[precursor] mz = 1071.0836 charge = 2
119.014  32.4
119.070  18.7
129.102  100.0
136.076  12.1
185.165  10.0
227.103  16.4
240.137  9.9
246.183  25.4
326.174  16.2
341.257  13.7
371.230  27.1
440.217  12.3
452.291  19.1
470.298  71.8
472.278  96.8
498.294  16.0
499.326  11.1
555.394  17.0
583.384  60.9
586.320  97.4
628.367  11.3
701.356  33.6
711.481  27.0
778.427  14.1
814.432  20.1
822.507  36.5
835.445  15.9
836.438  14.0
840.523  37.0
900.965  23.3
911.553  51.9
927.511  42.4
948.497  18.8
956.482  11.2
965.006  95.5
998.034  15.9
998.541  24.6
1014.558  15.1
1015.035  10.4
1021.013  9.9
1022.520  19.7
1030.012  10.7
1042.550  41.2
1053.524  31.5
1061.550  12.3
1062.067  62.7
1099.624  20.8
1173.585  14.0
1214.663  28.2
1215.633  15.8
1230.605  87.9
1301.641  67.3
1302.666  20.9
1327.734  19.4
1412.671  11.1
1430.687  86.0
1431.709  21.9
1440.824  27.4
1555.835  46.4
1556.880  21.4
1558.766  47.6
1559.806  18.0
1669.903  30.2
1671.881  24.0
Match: IVKELKEAGMDLIDNPEVK (99%)
Modifications: none
Formula: C94H161N23O31S
Intensity explained: 84%
Bonds covered: 16 of 18
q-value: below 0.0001
Protein match: TATA-box-binding protein (tbp, Q6M0L3)
Position in protein: 79-97
Protein's organism: Methanococcus maripaludis
Neutral mass: 2140.153 Da
Order not shown by the fragments: I1-V2, P16-E17
Fragment assignments:
mz,ion
246.183,y2
472.278,y4
586.320,y5
701.356,y6
814.432,y7
927.511,y8
1042.550,y9
1173.585,y10
1230.605,y11
1301.641,y12
1430.687,y13
1558.766,y14
1671.881,y15
836.438,y15^2+
900.965,y16^2+
965.006,y17^2+
341.257,b3
470.298,b4
583.384,b5
711.481,b6
840.523,b7
911.553,b8
1099.624,b10
1214.663,b11
1327.734,b12
1440.824,b13
1555.835,b14
778.427,b14^2+
1669.903,b15
835.445,b15^2+
948.497,b17^2+
998.034,b18^2+
129.102,y1-H2O
1412.671,y13-H2O
956.482,y17-NH3^2+
452.291,b4-H2O
822.507,b7-H2O
185.165,a2
1062.067,precursor-H2O^2+
227.103,PE internal
326.174,PEV internal
371.230,KEL internal
440.217,IDNP internal
499.326,KELK internal
998.541,b18^2+ M+1

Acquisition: The study covers Nitratidesulfovibrio vulgaris str. Hildenborough and Methanococcus maripaludis S2. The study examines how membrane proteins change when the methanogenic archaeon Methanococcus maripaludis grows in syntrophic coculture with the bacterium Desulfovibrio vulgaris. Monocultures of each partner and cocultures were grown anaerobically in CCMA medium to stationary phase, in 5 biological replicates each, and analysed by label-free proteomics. Conditions of this sample: treatment: monoculture; material: whole cells; medium: CCMA medium, anaerobic, 37 °C; time: stationary phase. The protease used was trypsin. Instrument used: Orbitrap Exploris 480. Fragmentation used: HCD.